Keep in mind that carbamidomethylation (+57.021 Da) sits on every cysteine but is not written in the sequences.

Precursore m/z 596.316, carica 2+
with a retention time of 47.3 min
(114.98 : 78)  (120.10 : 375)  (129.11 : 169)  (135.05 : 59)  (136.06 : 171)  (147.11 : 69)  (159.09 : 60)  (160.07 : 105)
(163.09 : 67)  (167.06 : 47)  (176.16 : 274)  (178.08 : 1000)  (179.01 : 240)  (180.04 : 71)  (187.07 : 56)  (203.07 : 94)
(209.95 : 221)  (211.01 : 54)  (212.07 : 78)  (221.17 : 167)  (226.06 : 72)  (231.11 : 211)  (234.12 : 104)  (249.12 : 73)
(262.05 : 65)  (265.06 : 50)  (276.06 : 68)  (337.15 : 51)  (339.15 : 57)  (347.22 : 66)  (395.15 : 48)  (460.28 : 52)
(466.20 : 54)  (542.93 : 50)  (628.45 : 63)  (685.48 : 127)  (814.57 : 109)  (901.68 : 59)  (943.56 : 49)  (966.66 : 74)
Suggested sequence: FTEEGPALISK
Match probability: 0.99
Could also be: none
Elemental formula: C54H86N12O18 | Theoretical neutral mass: 1190.6183 Da | Termini: one end was not made by the enzyme | Order taken from the database: F1-T2, P6-A7
Fragment matches: [(231.11, "b2-H2O"), (129.11, "y1-H2O"), (221.17, "a2"), (685.48, "y7"), (814.57, "y8"), (234.12, "y2"), (249.12, "b2"), (147.11, "y1"), (347.22, "y3"), (628.45, "y6"), (460.28, "y4"), (943.56, "y9")]

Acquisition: Enzyme: trypsin. Ions fragmented via HCD. Fragment m/z values are accurate only to about 0.5.